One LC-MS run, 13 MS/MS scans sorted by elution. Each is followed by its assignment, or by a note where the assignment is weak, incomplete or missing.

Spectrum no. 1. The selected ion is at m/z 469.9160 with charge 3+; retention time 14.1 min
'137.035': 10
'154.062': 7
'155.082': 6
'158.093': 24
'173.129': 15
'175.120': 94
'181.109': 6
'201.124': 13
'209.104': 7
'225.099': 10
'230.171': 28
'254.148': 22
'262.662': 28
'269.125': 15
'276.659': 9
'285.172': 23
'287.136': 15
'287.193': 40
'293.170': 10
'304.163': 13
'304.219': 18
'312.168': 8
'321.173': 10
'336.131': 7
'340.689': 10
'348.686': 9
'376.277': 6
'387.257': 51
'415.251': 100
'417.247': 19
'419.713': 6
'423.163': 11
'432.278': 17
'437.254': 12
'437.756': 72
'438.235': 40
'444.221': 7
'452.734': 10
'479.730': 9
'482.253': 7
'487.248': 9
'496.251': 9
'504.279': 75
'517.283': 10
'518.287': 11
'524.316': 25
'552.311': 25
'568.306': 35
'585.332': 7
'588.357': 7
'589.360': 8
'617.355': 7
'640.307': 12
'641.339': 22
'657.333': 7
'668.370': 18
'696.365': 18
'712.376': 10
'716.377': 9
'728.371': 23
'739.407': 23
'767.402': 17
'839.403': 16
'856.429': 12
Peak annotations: -
Top candidate: none found

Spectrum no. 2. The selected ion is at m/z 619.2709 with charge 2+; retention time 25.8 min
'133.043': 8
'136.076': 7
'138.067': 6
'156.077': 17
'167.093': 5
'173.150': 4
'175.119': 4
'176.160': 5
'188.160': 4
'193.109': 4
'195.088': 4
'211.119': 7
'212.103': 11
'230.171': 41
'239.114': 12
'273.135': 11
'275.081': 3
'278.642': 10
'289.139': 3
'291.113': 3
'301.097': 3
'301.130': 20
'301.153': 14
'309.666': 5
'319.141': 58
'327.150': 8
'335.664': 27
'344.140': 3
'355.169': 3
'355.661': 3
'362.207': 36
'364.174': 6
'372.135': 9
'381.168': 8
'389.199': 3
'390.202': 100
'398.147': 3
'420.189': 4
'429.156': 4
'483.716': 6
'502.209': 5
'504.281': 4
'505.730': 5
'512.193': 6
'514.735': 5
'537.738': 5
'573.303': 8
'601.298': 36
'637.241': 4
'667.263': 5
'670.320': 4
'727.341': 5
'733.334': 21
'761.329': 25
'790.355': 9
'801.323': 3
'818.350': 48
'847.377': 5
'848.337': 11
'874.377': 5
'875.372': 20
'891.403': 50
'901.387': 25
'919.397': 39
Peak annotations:
  133.043 immonium C(cam)
  136.076 immonium Y
  211.119 internal TH-CO
  212.103 internal PN
  230.171 whole tag
  239.114 internal TH
  275.081 internal NC[Carbamidomethyl]
  301.130 y2-H2O
  319.141 y2
  362.207 a1
  372.135 internal PNC[Carbamidomethyl]
  390.202 b1
  420.189 y3
  429.156 internal PNC[Carbamidomethyl]G
  573.303 a3
  601.298 b3
  637.241 y5
  667.263 internal PNC[Carbamidomethyl]GTH
  733.334 a4
  761.329 b4
  790.355 a5
  801.323 b5-NH3
  818.350 b5
  848.337 y7
  891.403 a6
  901.387 b6-H2O
  919.397 b6
Top candidate: [TMT6plex]-C[Carbamidomethyl]PNC[Carbamidomethyl]GTHY (95%)
Cleavages seen: 5 of 7
Specificity: one end was not made by the enzyme

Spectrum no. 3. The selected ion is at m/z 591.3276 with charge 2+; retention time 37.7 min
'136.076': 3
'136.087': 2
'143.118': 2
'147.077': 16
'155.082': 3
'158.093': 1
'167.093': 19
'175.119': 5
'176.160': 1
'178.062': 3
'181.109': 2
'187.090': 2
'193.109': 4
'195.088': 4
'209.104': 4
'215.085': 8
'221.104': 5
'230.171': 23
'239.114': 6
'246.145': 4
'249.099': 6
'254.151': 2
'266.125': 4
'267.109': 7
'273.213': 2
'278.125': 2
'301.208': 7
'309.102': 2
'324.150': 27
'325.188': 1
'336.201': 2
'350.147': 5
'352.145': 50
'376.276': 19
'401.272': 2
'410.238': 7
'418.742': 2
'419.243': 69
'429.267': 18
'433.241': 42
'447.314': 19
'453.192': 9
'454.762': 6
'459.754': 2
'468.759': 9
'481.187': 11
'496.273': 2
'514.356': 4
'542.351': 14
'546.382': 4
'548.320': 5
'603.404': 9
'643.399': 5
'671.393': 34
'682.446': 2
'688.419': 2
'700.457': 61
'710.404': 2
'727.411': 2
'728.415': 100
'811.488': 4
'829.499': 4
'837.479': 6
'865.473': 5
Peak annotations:
  147.077 y1
  230.171 whole tag
  246.145 y2
  266.125 internal GHA
  273.213 a1
  301.208 b1
  401.272 a2
  429.267 b2
  433.241 b6^2
  459.754 b7-H2O^2
  468.759 b7^2
  514.356 a3
  542.351 b3
  643.399 a4
  671.393 b4
  710.404 b5-H2O
  728.415 b5
  837.479 a6
  865.473 b6
Top candidate: [TMT6plex]-AQLEGHAVQ (99%)
Cleavages seen: 8 of 8
Specificity: one end was not made by the enzyme

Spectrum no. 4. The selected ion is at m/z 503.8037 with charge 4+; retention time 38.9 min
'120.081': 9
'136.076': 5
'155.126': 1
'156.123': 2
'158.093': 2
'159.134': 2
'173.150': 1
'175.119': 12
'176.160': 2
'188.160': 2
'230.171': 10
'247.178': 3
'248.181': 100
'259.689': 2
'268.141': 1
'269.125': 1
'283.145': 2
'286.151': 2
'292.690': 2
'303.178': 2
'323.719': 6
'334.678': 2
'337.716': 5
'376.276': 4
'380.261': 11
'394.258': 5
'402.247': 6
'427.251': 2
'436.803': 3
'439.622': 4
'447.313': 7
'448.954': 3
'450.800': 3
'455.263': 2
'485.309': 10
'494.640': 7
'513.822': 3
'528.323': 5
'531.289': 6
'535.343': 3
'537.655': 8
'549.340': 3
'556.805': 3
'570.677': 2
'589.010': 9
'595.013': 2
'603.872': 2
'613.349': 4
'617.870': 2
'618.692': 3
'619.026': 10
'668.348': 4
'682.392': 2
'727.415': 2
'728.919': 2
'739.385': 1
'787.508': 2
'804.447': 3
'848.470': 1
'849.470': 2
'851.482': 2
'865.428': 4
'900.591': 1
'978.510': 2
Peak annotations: -
Top candidate: not identified

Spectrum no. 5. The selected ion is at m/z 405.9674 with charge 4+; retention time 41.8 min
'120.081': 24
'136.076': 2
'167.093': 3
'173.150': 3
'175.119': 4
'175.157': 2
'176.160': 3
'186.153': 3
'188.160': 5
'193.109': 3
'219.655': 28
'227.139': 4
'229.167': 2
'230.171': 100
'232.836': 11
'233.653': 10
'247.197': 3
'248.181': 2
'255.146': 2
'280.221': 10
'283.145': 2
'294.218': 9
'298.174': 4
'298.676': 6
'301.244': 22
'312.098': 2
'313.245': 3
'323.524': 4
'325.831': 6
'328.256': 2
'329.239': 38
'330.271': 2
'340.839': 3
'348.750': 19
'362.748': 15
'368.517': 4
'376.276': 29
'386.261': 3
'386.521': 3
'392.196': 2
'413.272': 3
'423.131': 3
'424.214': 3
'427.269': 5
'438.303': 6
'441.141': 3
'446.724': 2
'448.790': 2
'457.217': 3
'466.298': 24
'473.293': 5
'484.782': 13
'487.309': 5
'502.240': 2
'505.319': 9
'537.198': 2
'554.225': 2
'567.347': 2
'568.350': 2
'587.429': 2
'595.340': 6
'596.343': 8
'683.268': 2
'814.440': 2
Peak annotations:
  230.171 whole tag
  233.653 b2^2
  298.174 b3^2
  301.244 a1
  329.239 b1
  376.276 y1
  438.303 a2
  457.217 y5^2
  466.298 b2
  473.293 y2-NH3
  502.240 b6^2
  537.198 internal LE[Cation:Ca]QQ
  567.347 a3
  595.340 b3
Top candidate: [TMT6plex]-VHELEQQNK[TMT6plex] + a calcium ion in place of two protons (+37.947 Da) (site open) (90%)

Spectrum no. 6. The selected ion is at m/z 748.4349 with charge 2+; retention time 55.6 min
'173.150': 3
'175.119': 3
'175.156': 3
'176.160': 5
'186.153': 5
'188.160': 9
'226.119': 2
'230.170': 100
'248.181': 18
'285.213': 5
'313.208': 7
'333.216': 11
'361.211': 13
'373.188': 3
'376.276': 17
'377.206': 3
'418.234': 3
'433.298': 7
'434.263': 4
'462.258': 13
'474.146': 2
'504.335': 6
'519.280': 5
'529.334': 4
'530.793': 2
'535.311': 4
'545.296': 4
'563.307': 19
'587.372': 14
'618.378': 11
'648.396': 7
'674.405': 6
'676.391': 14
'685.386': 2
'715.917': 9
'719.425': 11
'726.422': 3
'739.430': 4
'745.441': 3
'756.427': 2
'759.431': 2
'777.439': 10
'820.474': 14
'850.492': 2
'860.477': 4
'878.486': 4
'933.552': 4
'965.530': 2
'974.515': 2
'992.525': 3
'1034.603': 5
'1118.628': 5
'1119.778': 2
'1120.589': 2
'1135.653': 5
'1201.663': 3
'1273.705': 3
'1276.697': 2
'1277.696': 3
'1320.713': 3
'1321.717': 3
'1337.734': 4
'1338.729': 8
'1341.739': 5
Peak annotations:
  230.170 whole tag
  333.216 a1
  361.211 b1
  376.276 y1
  434.263 a2
  462.258 b2
  504.335 y2
  535.311 a3
  545.296 b3-H2O
  563.307 b3
  618.378 y3
  648.396 a4
  676.391 b4
  719.425 y4
  739.430 p-H2O^2
  759.431 b5-H2O
  777.439 b5
  820.474 y5
  850.492 a6
  860.477 b6-H2O
  878.486 b6
  933.552 y6
  974.515 b7-H2O
  992.525 b7
  1034.603 y7
  1118.628 y8-NH3
  1120.589 b8
  1135.653 y8
Top candidate: [TMT6plex]-MTTLTTNQK[TMT6plex] (99%)
Cleavages seen: 8 of 8
Specificity: one end was not made by the enzyme

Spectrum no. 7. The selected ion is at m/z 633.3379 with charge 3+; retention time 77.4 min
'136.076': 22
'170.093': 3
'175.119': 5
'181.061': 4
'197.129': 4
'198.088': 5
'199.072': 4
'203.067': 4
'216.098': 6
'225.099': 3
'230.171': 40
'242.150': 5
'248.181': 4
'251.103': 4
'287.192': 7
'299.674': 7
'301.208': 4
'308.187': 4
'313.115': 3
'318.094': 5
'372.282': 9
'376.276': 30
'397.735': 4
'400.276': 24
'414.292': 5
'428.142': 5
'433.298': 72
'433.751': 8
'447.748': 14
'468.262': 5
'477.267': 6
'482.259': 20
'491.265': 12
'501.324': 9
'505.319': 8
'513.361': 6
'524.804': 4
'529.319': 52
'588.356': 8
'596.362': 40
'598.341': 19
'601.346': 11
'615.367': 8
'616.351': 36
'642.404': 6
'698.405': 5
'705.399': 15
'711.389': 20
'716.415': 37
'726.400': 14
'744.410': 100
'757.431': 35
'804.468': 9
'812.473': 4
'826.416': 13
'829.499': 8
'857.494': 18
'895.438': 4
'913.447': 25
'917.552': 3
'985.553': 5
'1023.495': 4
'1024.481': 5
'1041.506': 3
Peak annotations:
  136.076 immonium Y
  198.088 internal SQ-H2O
  203.067 internal SD
  216.098 internal SQ
  230.171 whole tag
  242.150 internal QI
  287.192 b1
  318.094 internal SDD
  372.282 a2
  376.276 y1
  400.276 b2
  433.298 y2
  501.324 a3
  529.319 b3
  588.356 a4
  596.362 y3
  598.341 b4-H2O
  616.351 b4
  711.389 y4
  716.415 a5
  726.400 b5-H2O
  744.410 b5
  826.416 y5
  829.499 a6
  857.494 b6
  895.438 y6-H2O
  913.447 y6
  985.553 b7
  1023.495 y7-H2O
  1024.481 y7-NH3
  1041.506 y7
Top candidate: [TMT6plex]-GLESQIQSDDYGK[TMT6plex] (99%)
Cleavages seen: 12 of 12
Specificity: one end was not made by the enzyme

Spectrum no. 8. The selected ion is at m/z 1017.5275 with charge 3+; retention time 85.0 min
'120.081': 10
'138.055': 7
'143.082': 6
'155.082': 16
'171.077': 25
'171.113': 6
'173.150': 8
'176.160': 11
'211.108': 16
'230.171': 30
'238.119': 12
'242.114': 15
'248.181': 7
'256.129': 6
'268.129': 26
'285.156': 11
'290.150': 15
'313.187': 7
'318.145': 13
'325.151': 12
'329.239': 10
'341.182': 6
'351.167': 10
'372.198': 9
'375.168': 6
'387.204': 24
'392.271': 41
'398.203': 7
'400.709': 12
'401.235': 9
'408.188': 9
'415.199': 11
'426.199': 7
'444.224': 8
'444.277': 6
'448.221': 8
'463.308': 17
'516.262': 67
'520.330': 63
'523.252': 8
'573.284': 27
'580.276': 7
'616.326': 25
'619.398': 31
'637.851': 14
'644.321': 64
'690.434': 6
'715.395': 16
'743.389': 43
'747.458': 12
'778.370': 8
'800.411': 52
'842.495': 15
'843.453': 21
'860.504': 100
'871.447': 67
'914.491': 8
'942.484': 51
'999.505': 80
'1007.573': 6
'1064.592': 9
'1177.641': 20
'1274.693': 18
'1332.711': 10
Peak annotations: -
Top candidate: unknown

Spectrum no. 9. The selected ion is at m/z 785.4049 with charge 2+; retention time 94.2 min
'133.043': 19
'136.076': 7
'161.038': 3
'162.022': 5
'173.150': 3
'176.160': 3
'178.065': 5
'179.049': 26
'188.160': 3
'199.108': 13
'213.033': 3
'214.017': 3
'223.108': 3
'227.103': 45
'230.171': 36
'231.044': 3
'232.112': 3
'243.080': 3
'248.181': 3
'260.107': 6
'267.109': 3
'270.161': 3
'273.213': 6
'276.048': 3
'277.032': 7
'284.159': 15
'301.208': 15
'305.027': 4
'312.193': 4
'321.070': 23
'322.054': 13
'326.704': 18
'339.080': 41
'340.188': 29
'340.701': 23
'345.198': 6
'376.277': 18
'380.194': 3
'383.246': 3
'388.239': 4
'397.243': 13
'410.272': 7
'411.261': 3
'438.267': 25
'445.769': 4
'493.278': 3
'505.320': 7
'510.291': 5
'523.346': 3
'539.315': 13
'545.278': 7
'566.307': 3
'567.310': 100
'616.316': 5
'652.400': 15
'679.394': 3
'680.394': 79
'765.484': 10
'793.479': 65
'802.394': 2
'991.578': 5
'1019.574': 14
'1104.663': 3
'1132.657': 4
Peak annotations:
  133.043 immonium C(cam)
  161.038 y1-H2O
  179.049 y1
  199.108 internal PE-CO
  227.103 internal PE
  230.171 whole tag
  232.112 internal VC[Carbamidomethyl]-CO
  260.107 internal VC[Carbamidomethyl]
  267.109 internal HE
  273.213 a1
  301.208 b1
  321.070 y2-H2O
  339.080 y2
  340.188 internal LPE
  380.194 internal HEI
  388.239 b5-H2O^2
  397.243 b5^2
  410.272 a2
  438.267 b2
  445.769 b6^2
  493.278 internal HEIL
  510.291 b7^2
  539.315 a3
  567.310 b3
  652.400 a4
  680.394 b4
  765.484 a5
  793.479 b5
  991.578 a7
  1019.574 b7
  1104.663 a8
  1132.657 b8
Top candidate: [TMT6plex]-AHEILPELVC[Carbamidomethyl]C[Carbamidomethyl] (99%)
Cleavages seen: 10 of 10
Specificity: one end was not made by the enzyme

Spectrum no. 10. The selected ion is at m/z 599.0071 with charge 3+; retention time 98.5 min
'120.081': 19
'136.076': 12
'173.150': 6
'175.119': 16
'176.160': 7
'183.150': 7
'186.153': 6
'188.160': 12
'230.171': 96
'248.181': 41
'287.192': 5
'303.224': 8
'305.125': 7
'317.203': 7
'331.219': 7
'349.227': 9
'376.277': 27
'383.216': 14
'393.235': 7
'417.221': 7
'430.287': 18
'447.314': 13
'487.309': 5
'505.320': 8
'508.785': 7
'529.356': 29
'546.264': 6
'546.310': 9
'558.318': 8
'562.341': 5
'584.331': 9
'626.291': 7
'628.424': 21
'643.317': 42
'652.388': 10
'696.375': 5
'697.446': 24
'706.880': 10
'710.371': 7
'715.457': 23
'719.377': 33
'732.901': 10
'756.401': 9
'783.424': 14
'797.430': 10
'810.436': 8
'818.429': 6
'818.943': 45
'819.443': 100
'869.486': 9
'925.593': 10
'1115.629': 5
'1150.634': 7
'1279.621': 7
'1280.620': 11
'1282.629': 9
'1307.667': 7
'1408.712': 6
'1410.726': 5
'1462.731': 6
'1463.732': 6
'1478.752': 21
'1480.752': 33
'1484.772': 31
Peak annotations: -
Top candidate: no confident match

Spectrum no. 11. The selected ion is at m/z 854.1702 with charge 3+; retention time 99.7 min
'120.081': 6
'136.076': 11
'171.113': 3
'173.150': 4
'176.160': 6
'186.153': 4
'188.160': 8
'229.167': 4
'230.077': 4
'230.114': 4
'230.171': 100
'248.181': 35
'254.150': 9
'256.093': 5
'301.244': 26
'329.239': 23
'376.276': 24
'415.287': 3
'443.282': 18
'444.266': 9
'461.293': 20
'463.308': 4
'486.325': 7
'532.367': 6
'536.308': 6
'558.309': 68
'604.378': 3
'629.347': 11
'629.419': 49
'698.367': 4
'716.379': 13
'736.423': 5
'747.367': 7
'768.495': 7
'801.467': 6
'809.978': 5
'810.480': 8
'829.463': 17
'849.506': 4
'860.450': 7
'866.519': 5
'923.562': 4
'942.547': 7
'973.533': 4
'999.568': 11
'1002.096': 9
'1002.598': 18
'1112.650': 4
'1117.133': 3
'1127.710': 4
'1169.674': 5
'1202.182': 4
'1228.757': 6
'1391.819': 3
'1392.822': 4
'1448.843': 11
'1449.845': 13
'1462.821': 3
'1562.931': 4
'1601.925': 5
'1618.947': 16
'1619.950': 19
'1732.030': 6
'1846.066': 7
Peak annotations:
  136.076 immonium Y
  171.113 internal IG
  230.077 internal NN[Deamidated]
  230.114 internal TQ
  230.171 whole tag
  254.150 internal PGV
  301.244 a1
  329.239 b1
  376.276 y1
  415.287 a2
  443.282 b2
  532.367 y3
  558.309 b3
  629.347 b4
  629.419 y4
  698.367 b5-H2O
  716.379 b5
  768.495 y5-NH3
  801.467 y13-NH3^2
  809.978 y13^2
  810.480 y13^2 M+1
  829.463 b6
  866.519 y14^2
  942.547 b7
  999.568 b8
  1002.096 y17^2
  1002.598 y17^2 M+1
  1112.650 b9
  1127.710 y8
  1169.674 b10
  1228.757 y9
  1391.819 y10
  1392.822 y10 M+1
  1448.843 y11
  1449.845 y11 M+1
  1601.925 y13-NH3
  1618.947 y13
  1619.950 y13 M+1
  1732.030 y14
Top candidate: [TMT6plex]-VNN[Deamidated]ASLIGLGYTQTLRPGVK[TMT6plex] (80%); alternatively [TMT6plex]-VN[Deamidated]NASLIGLGYTQTLRPGVK[TMT6plex] (20%)

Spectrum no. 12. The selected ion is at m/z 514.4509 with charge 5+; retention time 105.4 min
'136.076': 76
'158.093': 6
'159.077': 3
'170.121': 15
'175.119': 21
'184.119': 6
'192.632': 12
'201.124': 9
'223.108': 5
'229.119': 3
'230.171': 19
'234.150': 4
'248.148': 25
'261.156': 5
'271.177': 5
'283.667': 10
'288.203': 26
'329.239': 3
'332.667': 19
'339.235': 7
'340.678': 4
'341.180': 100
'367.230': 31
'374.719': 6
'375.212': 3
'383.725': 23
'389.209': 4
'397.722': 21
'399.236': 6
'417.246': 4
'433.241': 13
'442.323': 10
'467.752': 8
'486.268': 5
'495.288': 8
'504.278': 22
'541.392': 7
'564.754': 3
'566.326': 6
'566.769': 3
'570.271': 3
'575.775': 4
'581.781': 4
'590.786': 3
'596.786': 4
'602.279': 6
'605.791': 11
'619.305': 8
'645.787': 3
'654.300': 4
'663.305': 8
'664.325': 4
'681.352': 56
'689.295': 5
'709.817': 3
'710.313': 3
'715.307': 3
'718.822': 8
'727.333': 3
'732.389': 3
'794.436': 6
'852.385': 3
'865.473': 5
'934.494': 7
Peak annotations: -
Top candidate: unassigned

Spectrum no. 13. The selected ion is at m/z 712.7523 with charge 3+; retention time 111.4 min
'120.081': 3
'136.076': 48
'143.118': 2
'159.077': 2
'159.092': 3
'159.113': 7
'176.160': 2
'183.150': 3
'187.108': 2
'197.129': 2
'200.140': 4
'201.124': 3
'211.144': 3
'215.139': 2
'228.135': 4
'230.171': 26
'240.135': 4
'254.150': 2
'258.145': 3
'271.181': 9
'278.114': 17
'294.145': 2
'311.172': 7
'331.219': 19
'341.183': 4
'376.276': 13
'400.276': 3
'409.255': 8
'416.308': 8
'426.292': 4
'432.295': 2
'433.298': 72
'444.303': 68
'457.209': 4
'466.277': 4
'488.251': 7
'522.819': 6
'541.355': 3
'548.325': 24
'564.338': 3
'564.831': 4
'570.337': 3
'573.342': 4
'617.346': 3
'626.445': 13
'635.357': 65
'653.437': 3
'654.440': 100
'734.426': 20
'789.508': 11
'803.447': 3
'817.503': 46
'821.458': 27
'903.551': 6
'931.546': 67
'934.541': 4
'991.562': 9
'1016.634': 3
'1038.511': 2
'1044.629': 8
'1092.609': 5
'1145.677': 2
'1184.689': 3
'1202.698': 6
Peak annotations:
  136.076 immonium Y
  159.077 internal TG
  159.113 internal SV-CO
  183.150 internal IP-CO
  187.108 internal SV
  197.129 internal LT-H2O
  200.140 internal NL-CO
  201.124 internal LS
  211.144 internal IP
  215.139 internal LT
  228.135 internal NL
  230.171 whole tag
  240.135 internal GLS-H2O
  258.145 internal GLS
  278.114 internal YN
  331.219 b1
  376.276 y1
  416.308 a2
  426.292 b2-H2O
  433.298 y2
  444.303 b2
  488.251 internal PLYN
  541.355 b3
  548.325 y3
  617.346 y4-H2O
  626.445 a4
  635.357 y4
  654.440 b4
  734.426 y5
  789.508 a5
  803.447 y6-H2O
  817.503 b5
  821.458 y6
  903.551 a6
  931.546 b6
  934.541 y7
  991.562 y8
  1016.634 a7
  1044.629 b7
  1092.609 y9
  1145.677 b8
  1184.689 b9-H2O
  1202.698 b9
Top candidate: [TMT6plex]-TIPLYNLTGLSVSN[Deamidated]GK[TMT6plex] (99%)
Cleavages seen: 15 of 15

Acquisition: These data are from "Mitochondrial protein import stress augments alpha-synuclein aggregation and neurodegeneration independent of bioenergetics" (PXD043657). The sample under study is from Mus musculus. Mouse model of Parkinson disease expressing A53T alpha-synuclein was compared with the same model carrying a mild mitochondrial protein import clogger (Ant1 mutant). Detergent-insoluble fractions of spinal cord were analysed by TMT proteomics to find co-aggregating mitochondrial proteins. Digestion was done with trypsin. Instrument used: Orbitrap Fusion Lumos.